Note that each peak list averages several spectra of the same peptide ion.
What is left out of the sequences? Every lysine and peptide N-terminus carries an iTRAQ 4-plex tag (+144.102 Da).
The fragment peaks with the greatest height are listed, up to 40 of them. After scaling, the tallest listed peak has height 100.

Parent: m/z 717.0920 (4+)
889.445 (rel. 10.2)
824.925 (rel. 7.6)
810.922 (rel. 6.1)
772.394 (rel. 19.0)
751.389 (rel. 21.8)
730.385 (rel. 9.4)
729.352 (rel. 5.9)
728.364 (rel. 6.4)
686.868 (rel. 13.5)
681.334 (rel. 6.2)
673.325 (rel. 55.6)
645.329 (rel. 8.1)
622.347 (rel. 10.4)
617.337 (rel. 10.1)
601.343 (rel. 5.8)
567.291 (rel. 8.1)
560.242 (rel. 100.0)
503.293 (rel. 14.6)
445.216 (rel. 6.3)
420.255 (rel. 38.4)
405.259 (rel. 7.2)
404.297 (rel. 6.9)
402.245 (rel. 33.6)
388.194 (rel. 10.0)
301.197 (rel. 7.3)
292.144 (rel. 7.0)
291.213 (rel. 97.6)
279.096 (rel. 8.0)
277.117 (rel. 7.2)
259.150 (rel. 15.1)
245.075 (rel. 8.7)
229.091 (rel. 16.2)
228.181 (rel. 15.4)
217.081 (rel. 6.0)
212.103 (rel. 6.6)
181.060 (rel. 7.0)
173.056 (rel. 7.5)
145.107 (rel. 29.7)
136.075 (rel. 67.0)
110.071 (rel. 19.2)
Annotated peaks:
y1: 291.21
y2: 420.26
y3: 567.29
y4: 681.33
b1: 259.15
b2: 388.19
b3: 445.22
b4: 560.24
b5: 673.33
b6: 772.39
b9++: 622.35
b10++: 686.87
b11++: 751.39
b12++: 824.93
b13++: 889.45
y2-H2O: 402.25
y3-CH4SO: 503.29
y4-CH4SO: 617.34
a5: 645.33
int GD: 173.06
int DE-CO: 217.08
int DE: 245.08
int EF: 277.12
int YD: 279.10
int AQKE: 601.34
imm. Y: 136.08
cleaved tag: 145.11
Sequence: NEGDLVAQKEEFEYDENM(ox)EK
Confidence: 99%
Modified residues: oxidation on M18
Formula: C114[13C]9H189N28[15N]3O45S
Calculated monoisotopic mass: 2864.3388 Da
Order not shown by the fragments: A7-K9, Y14-E16

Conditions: Material from Plasmodium falciparum was analysed. Fragmentation = HCD.